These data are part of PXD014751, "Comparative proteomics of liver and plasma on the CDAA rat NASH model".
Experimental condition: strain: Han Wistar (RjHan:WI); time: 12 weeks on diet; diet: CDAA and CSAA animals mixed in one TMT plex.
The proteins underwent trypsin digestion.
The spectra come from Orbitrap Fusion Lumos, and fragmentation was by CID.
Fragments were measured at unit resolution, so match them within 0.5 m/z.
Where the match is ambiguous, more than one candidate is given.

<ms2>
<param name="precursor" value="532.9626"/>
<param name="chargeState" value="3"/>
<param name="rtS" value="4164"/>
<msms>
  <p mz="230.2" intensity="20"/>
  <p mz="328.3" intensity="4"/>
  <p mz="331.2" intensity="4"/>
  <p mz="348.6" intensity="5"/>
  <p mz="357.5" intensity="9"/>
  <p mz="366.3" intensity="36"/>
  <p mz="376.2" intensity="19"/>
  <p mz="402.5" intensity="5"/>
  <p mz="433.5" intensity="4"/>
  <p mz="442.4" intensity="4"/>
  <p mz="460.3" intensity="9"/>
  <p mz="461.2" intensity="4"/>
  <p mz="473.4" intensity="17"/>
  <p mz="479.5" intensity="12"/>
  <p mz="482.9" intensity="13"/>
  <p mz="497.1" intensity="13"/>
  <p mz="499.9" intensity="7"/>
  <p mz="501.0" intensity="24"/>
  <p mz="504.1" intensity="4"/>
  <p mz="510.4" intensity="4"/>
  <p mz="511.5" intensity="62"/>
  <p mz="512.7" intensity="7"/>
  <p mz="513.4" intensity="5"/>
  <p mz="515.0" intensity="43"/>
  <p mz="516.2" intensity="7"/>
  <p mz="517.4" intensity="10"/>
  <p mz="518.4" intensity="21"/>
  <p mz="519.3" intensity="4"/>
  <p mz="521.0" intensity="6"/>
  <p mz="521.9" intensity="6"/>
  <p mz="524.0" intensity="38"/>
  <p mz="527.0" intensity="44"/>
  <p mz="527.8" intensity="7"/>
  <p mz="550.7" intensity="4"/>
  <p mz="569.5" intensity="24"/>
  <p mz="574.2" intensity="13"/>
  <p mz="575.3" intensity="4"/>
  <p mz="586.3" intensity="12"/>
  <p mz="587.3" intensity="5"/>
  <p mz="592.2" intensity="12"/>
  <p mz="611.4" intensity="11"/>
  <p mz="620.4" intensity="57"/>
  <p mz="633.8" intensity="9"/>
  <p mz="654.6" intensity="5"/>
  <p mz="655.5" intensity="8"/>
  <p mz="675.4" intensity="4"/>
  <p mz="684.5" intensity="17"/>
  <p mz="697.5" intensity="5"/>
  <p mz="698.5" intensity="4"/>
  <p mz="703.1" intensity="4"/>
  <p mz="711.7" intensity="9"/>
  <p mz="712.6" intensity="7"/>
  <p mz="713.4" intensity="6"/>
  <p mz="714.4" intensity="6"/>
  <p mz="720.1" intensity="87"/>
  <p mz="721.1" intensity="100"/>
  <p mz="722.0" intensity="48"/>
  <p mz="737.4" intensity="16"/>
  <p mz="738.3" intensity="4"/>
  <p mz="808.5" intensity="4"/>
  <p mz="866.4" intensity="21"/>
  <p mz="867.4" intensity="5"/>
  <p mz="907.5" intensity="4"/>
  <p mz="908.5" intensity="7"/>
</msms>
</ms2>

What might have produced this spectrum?
(+229.16)-TENYEQARK(+229.16)
How sure: 99%
Also possible: none close

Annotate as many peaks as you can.
376.2 → y(1)
366.3 → y(4)^2+
569.5 → y(7)^2+
633.8 → y(8)^2+
331.2 → b(1)
460.3 → b(2)
574.2 → b(3)
737.4 → b(4)
866.4 → b(5)
611.4 → b(8)^2+
586.3 → y(3)-NH3
527.0 → prec-H2O^3+
461.2 → b(2) M+1
575.3 → b(3) M+1
587.3 → y(3)-NH3 M+1
738.3 → b(4) M+1
867.4 → b(5) M+1